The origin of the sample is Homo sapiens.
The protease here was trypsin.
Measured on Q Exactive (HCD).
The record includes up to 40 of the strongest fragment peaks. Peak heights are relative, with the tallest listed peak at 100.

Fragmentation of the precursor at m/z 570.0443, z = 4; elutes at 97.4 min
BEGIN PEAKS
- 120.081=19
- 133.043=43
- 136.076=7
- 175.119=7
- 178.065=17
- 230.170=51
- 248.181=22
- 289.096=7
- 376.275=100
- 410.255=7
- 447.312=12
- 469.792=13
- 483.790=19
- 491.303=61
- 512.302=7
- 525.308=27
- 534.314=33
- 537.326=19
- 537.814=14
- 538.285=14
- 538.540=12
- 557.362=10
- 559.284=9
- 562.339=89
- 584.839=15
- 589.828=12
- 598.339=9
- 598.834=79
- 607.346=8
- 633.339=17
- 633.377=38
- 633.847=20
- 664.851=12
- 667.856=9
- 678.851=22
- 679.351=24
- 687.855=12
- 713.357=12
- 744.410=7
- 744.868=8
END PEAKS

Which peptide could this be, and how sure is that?
RYK(tmt)AAFTEC(cam)C(cam)QAADK(tmt) (high, 99%)

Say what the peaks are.
376.275 is y1+; 562.339 is y3+; 598.834 is b8++; 491.303 is y2+; 230.170 is whole tag; 133.043 is imm(C(cam)); 633.377 is y4+; 534.314 is b7++; 525.308 is b7-H2O++; 679.351 is b9++ isotope; 678.851 is b9++; 483.790 is b6++; 120.081 is imm(F); 589.828 is b8-H2O++; 744.410 is y5-NH3+; 136.076 is imm(Y); 289.096 is int C(cam)Q; 410.255 is b5++

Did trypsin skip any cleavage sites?
Yes, 2; the enzyme did not cut after R1 and K3.